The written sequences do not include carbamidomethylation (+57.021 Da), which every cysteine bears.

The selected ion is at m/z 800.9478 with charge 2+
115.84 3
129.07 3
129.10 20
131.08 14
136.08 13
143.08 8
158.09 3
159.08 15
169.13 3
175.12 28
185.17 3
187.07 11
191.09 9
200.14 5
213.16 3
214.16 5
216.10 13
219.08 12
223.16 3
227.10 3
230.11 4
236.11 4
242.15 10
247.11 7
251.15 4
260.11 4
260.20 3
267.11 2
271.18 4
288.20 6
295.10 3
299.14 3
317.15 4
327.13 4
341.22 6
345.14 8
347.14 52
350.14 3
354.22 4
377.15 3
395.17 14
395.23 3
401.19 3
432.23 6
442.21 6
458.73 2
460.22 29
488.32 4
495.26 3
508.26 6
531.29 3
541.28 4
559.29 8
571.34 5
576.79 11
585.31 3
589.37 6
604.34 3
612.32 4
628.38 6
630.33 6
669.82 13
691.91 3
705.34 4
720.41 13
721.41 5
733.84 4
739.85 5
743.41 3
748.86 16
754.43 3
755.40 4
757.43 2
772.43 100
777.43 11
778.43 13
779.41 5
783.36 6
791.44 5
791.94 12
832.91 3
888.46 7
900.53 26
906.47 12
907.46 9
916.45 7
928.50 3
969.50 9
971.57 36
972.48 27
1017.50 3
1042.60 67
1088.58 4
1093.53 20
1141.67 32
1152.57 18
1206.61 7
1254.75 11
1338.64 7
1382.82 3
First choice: SMQLVAAKPAGASTLR (very strong)
Modified residues: none | Formula: C68H121N21O21S | Calculated mass: 1599.8767 Da | Matched intensity: 58% | Observed mass: 1599.881 Da | Stretches of unproven order: P9-A10, G11-T14
Labelled peaks: 175.12 = y1+ | 288.20 = y2+ | 604.34 = y6+ | 772.43 = y8+ | 900.53 = y9+ | 971.57 = y10+ | 1042.60 = y11+ | 1141.67 = y12+ | 571.34 = y12++ | 1254.75 = y13+ | 1382.82 = y14+ | 691.91 = y14++ | 757.43 = y15++ | 219.08 = b2+ | 347.14 = b3+ | 460.22 = b4+ | 559.29 = b5+ | 630.33 = b6+ | 158.09 = y1-NH3+ | 271.18 = y2-NH3+ | 754.43 = y8-H2O+ | 755.40 = y8-NH3+ | 442.21 = b4-H2O+ | 541.28 = b5-H2O+ | 612.32 = b6-H2O+ | 191.09 = a2+ | 432.23 = a4+ | 791.94 = precursor-H2O++ | 129.07 = internal AG | 131.08 = internal AS-CO | 143.08 = internal AA | 159.08 = internal AS | 185.17 = internal LV-CO | 200.14 = internal AK | 213.16 = internal LV | 214.16 = internal QL-CO | 216.10 = internal GAS | 242.15 = internal QL | 260.11 = internal MQ | 317.15 = internal GAST | 354.22 = internal KPAG

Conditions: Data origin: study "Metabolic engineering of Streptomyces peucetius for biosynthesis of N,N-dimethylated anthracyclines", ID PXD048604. Material from Streptomyces peucetius subsp. caesius was analysed. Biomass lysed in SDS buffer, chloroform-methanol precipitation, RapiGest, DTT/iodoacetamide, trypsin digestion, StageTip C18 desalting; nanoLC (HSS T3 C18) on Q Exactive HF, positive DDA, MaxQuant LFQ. For digestion, trypsin was used. Instrument: Q Exactive HF (fragmentation by HCD).